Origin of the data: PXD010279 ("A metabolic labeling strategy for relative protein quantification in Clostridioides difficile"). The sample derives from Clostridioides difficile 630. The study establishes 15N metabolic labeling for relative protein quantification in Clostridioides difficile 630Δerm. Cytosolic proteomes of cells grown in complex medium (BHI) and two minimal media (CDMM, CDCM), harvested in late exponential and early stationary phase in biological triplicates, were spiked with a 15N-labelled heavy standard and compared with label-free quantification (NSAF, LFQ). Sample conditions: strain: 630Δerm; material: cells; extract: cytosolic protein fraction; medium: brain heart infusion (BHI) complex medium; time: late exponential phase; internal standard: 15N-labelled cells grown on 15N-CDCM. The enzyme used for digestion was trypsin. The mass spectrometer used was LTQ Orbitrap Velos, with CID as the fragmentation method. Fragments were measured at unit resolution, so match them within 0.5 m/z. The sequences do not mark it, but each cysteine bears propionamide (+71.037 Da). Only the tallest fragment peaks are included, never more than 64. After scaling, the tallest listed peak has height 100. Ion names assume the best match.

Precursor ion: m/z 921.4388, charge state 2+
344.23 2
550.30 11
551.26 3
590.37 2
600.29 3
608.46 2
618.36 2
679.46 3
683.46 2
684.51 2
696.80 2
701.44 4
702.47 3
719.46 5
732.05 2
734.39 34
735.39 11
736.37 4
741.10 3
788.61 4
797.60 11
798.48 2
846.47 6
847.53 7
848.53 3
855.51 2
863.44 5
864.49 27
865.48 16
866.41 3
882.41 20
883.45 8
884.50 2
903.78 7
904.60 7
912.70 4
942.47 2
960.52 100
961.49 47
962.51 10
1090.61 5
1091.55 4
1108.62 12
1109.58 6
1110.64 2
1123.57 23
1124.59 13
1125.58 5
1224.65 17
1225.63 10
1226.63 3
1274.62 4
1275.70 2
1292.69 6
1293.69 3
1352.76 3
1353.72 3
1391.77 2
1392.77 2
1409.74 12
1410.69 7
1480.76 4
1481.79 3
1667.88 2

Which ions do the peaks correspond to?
{"y_4": 550.30, "y_6 +PS": 734.39, "y_7 +E": 863.44, "y_8 +P": 960.52, "y_9 +Y": 1123.57, "y_10 +T": 1224.65, "y_11 +Q": 1352.76, "y_12 +G": 1409.74, "y_13 +A": 1480.76, "y_13++": 741.10, "y_14++ +L": 797.60, "b_6": 618.36, "b_7 +T": 719.46, "b_8 +Y": 882.41, "b_10 +PE": 1108.62, "b_12 +PS": 1292.69, "b_15 +PYD": 1667.88, "y_7-NH3": 846.47, "y_8-H2O": 942.47, "y_12-H2O": 1391.77, "y_12-NH3": 1392.77, "b_3-H2O": 344.23, "b_6-H2O": 600.29, "b_7-H2O": 701.44, "b_8-H2O": 864.49, "b_10-H2O": 1090.61, "b_12-H2O": 1274.62, "a_6": 590.37, "p-H2O++": 912.70, "y_4 isotope": 551.26, "y_6 isotope": 735.39, "b_8 isotope": 883.45, "y_8 isotope": 961.49, "b_10 isotope": 1109.58, "y_9 isotope": 1124.59, "y_10 isotope": 1225.63, "b_12 isotope": 1293.69, "y_11 isotope": 1353.72, "y_12 isotope": 1410.69, "y_13 isotope": 1481.79}

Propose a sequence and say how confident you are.
FTLAGQTYPEPSPYDR
Certainty: high

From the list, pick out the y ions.
y4, y6, y7, y8, y9, y10, y11, y12, y13 and y14.

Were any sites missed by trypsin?
The peptide contains none.